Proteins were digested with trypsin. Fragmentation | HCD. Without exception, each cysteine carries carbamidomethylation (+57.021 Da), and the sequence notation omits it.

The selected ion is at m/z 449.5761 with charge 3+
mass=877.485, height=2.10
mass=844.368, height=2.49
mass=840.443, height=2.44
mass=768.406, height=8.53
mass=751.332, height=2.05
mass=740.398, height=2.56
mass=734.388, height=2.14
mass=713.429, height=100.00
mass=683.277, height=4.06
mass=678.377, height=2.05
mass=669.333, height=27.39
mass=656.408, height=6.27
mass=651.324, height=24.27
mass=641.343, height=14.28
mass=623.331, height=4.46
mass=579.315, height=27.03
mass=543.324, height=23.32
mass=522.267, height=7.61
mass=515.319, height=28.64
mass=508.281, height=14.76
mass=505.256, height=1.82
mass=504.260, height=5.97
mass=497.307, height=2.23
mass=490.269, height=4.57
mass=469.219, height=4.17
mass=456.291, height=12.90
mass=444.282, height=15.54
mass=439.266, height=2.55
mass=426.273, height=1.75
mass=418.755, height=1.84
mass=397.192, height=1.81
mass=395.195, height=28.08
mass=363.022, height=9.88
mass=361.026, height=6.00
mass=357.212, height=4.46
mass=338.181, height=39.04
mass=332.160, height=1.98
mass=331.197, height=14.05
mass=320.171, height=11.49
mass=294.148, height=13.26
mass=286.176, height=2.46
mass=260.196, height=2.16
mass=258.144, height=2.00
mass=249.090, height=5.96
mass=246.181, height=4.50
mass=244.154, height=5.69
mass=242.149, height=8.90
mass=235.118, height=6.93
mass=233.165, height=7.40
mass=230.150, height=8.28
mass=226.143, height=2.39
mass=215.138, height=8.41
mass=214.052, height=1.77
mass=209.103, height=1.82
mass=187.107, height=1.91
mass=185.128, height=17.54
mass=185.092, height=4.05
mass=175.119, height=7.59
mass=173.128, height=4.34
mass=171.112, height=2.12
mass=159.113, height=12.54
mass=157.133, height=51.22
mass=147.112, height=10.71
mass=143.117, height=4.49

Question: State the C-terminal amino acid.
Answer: K, lysine.

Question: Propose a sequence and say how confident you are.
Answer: SLHPSFVALTM(ox)K
Conf.: near certain, 99%

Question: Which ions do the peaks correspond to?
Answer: 147.11 y1, 173.13 a2, 230.15 y2-CH4SO, 286.18 internal ALT, 294.15 y2, 320.17 b3-H2O, 331.20 y3-CH4SO, 332.16 internal PSF, 338.18 b3, 395.20 y3, 444.28 y4-CH4SO, 469.22 internal HPSF, 490.27 y4-H2O, 504.26 b5-H2O, 508.28 y4, 515.32 y5-CH4SO, 522.27 b5, 579.32 y5, 641.34 a6, 651.32 b6-H2O, 669.33 b6, 678.38 y6, 768.41 b7